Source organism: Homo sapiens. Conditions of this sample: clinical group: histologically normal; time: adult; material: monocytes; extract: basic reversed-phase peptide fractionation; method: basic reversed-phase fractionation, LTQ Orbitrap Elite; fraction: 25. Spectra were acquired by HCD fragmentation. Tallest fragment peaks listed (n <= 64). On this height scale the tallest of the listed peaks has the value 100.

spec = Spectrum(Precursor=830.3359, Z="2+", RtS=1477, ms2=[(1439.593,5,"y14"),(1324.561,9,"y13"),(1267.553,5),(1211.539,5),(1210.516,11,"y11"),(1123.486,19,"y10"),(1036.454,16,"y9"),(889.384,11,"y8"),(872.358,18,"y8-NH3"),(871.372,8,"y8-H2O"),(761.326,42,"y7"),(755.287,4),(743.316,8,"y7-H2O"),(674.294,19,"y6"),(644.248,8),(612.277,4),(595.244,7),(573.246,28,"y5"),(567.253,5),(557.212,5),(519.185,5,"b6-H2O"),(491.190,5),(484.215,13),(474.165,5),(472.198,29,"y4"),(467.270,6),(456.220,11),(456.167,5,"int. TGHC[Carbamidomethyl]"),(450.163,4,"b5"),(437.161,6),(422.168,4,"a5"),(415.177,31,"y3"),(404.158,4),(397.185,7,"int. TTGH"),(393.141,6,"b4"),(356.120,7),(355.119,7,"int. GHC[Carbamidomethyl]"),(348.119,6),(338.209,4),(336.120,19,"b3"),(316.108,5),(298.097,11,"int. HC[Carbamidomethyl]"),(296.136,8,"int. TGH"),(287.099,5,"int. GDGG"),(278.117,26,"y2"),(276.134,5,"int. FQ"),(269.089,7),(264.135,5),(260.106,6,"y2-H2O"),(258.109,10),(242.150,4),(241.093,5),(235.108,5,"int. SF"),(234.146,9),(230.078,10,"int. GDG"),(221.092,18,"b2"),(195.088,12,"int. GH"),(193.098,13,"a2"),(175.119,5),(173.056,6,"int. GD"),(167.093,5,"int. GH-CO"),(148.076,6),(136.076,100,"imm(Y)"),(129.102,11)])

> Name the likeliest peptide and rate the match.
YGDGGSSFQSTTGHC[Carbamidomethyl]V
Match confidence: high, 99%
Alternatives: none

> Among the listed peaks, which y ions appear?
y2, y3, y4, y5, y6, y7, y8, y9, y10, y11, y13 and y14.

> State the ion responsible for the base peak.
The peak at m/z 136.076 is assigned to imm(Y), which represents the immonium ion of tyrosine.

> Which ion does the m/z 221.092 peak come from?
The ion observed at m/z 221.092 is b2. It represents the first 2 residues (YG), charge 1+.

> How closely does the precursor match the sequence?
Error -3.5 ppm vs. calculated m/z 830.3388.